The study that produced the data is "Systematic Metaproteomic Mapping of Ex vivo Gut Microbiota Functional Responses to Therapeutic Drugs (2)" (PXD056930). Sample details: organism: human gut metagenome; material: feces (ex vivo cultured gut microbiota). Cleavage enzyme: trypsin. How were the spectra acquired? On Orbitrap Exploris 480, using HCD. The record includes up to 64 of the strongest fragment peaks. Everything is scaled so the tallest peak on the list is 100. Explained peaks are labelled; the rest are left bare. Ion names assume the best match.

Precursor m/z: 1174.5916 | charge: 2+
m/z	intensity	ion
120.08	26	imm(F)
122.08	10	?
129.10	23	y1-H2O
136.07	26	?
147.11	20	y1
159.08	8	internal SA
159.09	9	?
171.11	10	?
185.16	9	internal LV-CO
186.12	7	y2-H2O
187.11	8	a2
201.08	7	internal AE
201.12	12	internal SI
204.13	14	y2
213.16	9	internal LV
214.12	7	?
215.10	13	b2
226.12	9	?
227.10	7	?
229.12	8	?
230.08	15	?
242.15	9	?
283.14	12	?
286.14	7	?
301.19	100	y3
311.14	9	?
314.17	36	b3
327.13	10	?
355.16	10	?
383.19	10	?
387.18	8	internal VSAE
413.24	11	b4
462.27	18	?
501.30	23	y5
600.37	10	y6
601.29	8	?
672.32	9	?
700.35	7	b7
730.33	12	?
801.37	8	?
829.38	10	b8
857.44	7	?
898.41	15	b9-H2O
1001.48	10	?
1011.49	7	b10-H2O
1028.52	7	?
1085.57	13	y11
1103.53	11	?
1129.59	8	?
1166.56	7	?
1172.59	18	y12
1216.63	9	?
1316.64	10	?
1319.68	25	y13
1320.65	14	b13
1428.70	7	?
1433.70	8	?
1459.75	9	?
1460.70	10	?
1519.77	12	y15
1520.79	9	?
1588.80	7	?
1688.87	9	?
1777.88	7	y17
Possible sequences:
#1 VDVVSAEESIFSGDAELVSLPGK [0.99]
Modifications: none
Chemical formula: C103H166N24O38
Calculated mass: 2347.1795 Da
Precursor mass error: -4.6 ppm
Explained intensity: 57%
Bond coverage: 15 of 22
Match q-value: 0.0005
Stretches of unproven order: V1-D2, S5-A6, S9-I10, D14-L17, S19-L20